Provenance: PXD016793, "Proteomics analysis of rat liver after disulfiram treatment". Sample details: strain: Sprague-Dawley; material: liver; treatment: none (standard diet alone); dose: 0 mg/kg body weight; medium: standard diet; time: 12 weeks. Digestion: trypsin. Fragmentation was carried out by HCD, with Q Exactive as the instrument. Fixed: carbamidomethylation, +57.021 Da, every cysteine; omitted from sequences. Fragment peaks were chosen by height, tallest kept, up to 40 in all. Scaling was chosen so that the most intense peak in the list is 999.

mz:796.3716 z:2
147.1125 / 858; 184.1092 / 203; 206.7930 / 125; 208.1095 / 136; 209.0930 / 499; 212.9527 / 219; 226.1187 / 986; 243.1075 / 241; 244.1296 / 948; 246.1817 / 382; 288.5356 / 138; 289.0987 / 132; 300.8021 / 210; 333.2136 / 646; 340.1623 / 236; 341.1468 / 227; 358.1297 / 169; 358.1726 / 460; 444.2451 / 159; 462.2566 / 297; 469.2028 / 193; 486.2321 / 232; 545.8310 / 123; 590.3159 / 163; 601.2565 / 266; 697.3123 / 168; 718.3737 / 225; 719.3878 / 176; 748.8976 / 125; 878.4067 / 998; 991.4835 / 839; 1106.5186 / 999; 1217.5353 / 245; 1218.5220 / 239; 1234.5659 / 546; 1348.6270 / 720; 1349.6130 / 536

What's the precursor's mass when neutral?
M = (m/z − 1.00728) × 2 = 1590.729 Da.

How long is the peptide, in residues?
Length: 13 residues.

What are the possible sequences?
DKNQDLCQQESVK
Confidence: 0.99
Close rivals: -

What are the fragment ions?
{"147.1125": "y1", "246.1817": "y2", "333.2136": "y3", "462.2566": "y4", "590.3159": "y5", "718.3737": "y6", "878.4067": "y7", "991.4835": "y8", "1106.5186": "y9", "1234.5659": "y10", "1348.6270": "y11", "244.1296": "b2", "358.1726": "b3", "486.2321": "b4", "601.2565": "b5", "444.2451": "y4-H2O", "226.1187": "b2-H2O", "340.1623": "b3-H2O", "341.1468": "b3-NH3", "469.2028": "b4-NH3", "697.3123": "b6-NH3", "243.1075": "internal-NQ", "289.0987": "internal-CQ"}

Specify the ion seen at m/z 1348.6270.
The peak at m/z 1348.6270 is assigned to y11, which represents the last 11 residues (NQDLCQQESVK), charge 1+.

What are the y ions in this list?
y1, y2, y3, y4, y5, y6, y7, y8, y9, y10 and y11.